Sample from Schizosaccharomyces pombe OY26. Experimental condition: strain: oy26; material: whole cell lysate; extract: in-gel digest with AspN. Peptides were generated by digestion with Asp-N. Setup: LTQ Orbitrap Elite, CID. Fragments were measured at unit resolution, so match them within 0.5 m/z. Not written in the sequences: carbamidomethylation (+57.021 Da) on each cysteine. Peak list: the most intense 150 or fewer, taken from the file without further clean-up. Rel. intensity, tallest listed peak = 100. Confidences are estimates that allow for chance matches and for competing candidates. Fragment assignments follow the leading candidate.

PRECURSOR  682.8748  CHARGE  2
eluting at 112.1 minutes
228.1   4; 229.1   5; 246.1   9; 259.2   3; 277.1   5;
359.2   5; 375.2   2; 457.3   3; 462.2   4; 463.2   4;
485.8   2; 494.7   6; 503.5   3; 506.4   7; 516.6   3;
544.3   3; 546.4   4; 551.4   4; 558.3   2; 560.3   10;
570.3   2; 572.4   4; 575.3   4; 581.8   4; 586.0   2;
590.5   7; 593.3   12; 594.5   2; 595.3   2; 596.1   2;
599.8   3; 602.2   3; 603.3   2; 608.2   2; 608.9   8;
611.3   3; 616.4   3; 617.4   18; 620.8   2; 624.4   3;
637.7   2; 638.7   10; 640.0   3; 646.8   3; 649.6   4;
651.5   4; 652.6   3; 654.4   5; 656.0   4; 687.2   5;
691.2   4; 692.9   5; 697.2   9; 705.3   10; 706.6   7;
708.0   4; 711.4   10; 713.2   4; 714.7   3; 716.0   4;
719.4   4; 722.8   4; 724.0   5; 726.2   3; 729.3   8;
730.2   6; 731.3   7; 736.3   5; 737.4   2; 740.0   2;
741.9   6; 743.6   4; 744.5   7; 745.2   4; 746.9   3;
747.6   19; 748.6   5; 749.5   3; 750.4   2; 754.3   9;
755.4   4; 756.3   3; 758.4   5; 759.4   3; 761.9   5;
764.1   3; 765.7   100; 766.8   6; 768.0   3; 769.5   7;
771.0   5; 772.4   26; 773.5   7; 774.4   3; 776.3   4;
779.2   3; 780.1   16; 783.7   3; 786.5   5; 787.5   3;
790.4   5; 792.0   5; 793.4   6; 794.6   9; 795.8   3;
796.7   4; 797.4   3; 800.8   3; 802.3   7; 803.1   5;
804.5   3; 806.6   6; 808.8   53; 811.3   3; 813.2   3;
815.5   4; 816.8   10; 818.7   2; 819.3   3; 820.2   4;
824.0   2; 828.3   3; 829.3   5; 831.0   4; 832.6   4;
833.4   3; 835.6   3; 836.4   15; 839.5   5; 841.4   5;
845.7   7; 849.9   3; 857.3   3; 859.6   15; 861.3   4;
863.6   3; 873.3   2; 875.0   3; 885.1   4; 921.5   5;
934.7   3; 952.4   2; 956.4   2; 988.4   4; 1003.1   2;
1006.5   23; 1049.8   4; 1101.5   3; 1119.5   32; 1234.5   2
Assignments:
1119.5,b10
772.4,b7
1006.5,b9
617.4,b11++
859.6,b8
593.3,y5
560.3,b10++
754.3,b7-H2O
246.1,y2
506.4,y4
773.5,b7 13C
793.4,y7
359.2,y3
921.5,y8
841.4,b8-H2O
544.3,a5
1101.5,b10-H2O
594.5,y5 13C
Rank 1: DSLKQSLSFINL (confident, 99%)
Monoisotopic mass: 1363.7347 Da; Error: +0.2 ppm; Share of listed intensity explained: 22%; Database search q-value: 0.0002; Organism: Schizosaccharomyces pombe; Order not fixed by the main ion series: D1-K4, S6-L7